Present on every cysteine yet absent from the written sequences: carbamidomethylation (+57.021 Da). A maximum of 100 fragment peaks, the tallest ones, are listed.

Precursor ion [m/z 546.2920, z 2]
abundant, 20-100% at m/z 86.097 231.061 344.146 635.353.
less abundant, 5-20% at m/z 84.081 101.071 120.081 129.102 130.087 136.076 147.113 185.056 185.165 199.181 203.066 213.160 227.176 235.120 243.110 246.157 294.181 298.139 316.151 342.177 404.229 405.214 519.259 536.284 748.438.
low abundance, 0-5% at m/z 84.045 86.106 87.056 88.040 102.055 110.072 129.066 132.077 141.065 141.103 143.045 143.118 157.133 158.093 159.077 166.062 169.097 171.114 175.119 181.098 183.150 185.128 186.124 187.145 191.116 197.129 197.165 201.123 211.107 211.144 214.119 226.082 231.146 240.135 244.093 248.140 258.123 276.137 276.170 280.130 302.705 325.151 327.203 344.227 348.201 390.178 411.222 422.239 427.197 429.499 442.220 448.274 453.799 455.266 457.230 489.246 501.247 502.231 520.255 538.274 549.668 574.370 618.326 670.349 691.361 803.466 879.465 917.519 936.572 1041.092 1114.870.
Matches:
1. DDLLVNQFK (99%)
Chemical formula: C49H78N12O16
Calculated mass: 1090.5659 Da
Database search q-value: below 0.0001
Measured neutral mass: 1090.569 Da
Annotated peaks:
84.045,immonium Q-17
84.081,immonium K-17
86.097,immonium L/I
87.056,immonium N
88.040,a1
101.071,immonium Q
120.081,immonium F
129.102,y1-18
130.087,y1-17
147.113,y1
185.165,internal LV-28
186.124,internal VN-28
199.181,internal LL-28
203.066,a2
213.160,internal LV
214.119,internal VN
227.176,internal LL
231.061,b2
243.110,internal NQ
248.140,internal QF-28
276.137,internal QF
276.170,y2-18
294.181,y2
316.151,a3
327.203,internal LVN
342.177,internal VNQ
344.146,b3
390.178,internal NQF
404.229,y3-18
405.214,y3-17
422.239,y3
457.230,b4
489.246,internal VNQF
519.259,y4-17
536.284,y4
618.326,y5-17
635.353,y5
748.438,y6

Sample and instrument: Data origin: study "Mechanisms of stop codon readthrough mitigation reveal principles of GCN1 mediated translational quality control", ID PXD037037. Species in the dataset: Caenorhabditis elegans and Homo sapiens. The sample was digested using trypsin. Fragmentation was carried out by HCD, with Q Exactive HF as the instrument.